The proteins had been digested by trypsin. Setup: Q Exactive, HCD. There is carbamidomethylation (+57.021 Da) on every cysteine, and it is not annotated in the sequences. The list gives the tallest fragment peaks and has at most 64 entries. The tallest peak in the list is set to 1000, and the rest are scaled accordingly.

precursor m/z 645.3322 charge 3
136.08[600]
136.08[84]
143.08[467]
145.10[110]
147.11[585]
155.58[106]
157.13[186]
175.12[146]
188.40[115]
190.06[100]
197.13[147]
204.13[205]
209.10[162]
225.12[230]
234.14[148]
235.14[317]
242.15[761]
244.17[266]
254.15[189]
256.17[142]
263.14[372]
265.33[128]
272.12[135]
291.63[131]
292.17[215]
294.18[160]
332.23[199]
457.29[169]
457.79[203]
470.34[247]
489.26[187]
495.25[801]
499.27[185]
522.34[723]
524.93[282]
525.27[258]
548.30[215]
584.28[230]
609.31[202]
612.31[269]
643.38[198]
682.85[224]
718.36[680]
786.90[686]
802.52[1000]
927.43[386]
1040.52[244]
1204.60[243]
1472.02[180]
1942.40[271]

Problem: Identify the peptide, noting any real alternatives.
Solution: VYVHAFLDGRDTAPTSGK
Probability: 99%

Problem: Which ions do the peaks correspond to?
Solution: 136.08 immonium Y, 147.11 y1, 204.13 y2, 235.14 a2, 263.14 b2, 489.26 y5, 495.25 y10^2+, 499.27 b4, 524.93 y15^3+, 609.31 y12^2+, 612.31 y17^3+, 682.85 y13^2+, 718.36 y14^2+, 786.90 y15^2+